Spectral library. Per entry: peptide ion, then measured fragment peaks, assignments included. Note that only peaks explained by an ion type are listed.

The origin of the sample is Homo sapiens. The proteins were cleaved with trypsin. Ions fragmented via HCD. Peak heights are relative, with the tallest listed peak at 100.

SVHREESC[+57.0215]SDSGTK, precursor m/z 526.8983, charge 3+
[102.055,4] (imm. E)
[110.071,44] (imm. H)
[112.087,7] (imm. R-NH3)
[129.102,58] (y1-H2O)
[130.086,29] (y1-NH3)
[133.043,8] (imm. C(cam))
[147.113,44] (y1)
[159.076,9] (internal GT)
[159.113,100] (a2)
[187.107,14] (b2)
[230.149,4] (y2-H2O)
[248.159,7] (y2)
[305.181,8] (y3)
[306.155,4] (b3-H2O)
[369.679,4] (b6++)
[392.213,31] (y4)
[464.863,41] (y12+++)
[585.239,4] (b10-H2O++)
[594.270,13] (y6)
[628.267,13] (y11++)
[687.782,9] (y12-H2O++)
[688.282,12] (y12-NH3++)
[696.792,71] (y12++)
[754.297,9] (y7)
[841.325,4] (y8)
Est. probability: 99%

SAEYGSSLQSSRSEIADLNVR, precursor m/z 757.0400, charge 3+
[101.071,21] (imm. Q)
[102.055,45] (imm. E)
[131.082,100] (a2)
[136.076,71] (imm. Y)
[159.077,90] (b2)
[175.119,54] (y1)
[288.119,45] (b3)
[501.318,66] (y4)
[673.852,15] (y12++)
[737.883,27] (y13++)
[794.420,17] (y14++)
[837.945,28] (y15++)
[881.447,22] (y16++)
[901.450,16] (y17-NH3++)
[909.971,93] (y17++)
[991.501,79] (y18++)
[1047.512,15] (y19-NH3++)
[1056.010,19] (y19++)
Est. probability: 99%

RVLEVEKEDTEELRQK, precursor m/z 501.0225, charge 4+
[101.072,7] (imm. Q)
[102.056,32] (imm. E)
[112.088,3] (imm. R-NH3)
[129.103,100] (y1-H2O)
[130.087,15] (y1-NH3)
[147.113,16] (y1)
[256.178,5] (b2)
[258.144,4] (y2-NH3)
[272.682,5] (y4++)
[341.267,4] (a3)
[369.262,13] (b3)
[414.246,3] (y3-NH3)
[431.274,6] (y3)
[452.253,4] (y7++)
[470.310,6] (a4)
[492.278,3] (b8++)
[498.305,40] (b4)
[544.359,11] (y4)
[549.792,6] (b9++)
[565.279,6] (y9-H2O++)
[569.381,6] (a5)
[574.284,7] (y9++)
[597.375,14] (b5)
[638.339,5] (y10++)
[656.370,3] (y5-NH3)
[673.402,11] (y5)
[698.420,6] (a6)
[726.418,15] (b6)
[903.489,4] (y7)
[1147.562,3] (y9)
Est. probability: 99%

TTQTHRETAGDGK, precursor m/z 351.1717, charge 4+
[101.071,13] (imm. Q)
[101.108,6] (imm. K)
[102.055,5] (imm. E)
[110.071,46] (imm. H)
[112.087,5] (imm. R-NH3)
[129.066,7] (internal AG)
[129.102,87] (y1-H2O)
[130.086,46] (y1-NH3)
[147.112,43] (y1)
[173.055,5] (internal GD)
[173.092,4] (internal TA)
[175.105,9] (a2)
[185.092,6] (b2-H2O)
[186.123,17] (y2-H2O)
[187.108,8] (y2-NH3)
[204.134,100] (y2)
[212.102,9] (internal TQ-H2O)
[230.112,19] (internal TQ)
[239.114,5] (internal TH)
[319.161,11] (y3)
[376.180,12] (y4)
[417.208,9] (y8++)
[427.708,8] (b7++)
[434.211,6] (y12+++)
[447.216,11] (y5)
[477.227,4] (y9-NH3++)
[485.738,12] (y9++)
[527.254,8] (y10-H2O++)
[536.261,38] (y10++)
[591.782,7] (y11-NH3++)
Est. probability: 98%